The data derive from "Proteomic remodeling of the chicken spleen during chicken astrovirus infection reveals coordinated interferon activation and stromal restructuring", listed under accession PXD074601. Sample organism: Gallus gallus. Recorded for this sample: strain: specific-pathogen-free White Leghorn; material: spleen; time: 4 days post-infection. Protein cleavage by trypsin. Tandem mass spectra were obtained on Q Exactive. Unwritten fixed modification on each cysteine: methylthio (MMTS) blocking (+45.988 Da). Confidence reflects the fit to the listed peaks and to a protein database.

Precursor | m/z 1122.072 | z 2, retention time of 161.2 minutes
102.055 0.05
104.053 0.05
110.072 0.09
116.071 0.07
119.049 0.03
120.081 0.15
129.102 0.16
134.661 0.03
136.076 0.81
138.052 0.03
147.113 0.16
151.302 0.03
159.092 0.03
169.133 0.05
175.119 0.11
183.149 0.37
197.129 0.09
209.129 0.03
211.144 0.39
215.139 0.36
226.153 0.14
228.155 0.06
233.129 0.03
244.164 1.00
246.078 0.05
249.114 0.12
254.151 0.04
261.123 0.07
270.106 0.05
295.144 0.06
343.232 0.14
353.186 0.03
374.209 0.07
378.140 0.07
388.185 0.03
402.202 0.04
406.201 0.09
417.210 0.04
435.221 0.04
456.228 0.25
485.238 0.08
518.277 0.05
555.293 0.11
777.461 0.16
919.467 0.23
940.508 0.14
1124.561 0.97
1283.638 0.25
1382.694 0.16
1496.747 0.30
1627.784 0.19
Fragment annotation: y1 at 147.11; y2 at 244.16; y3 at 343.23; y7 at 777.46; y8 at 940.51; y11 at 1283.64; y12 at 1382.69; y13 at 1496.75; y14 at 1627.78; y16^2+ at 919.47; b3 at 406.20; y1-18 at 129.10; y2-18 at 226.15; b3-18 at 388.19; b4-18 at 485.24; a1 at 102.06; a2 at 215.14; int(VP-28) at 169.13; int(PL-28) at 183.15; int(VP) at 197.13; int(PL) at 211.14; int(YP-28) at 233.13; int(YP) at 261.12; int(LYGT) at 435.22; int(PLMN) at 456.23; int(PLMNV) at 555.29; Imm-M at 104.05; Imm-Y at 136.08
Best candidate: ELYPLMNVDDLYGTLYVPK
Reliability: almost certain, 99%
Mods: none | Intensity explained: 72% | Protein: Sarcosine dehydrogenase, mitochondrial (SARDH, A0A8V1AFU8) | Location: 455-473 | Taxon: Gallus gallus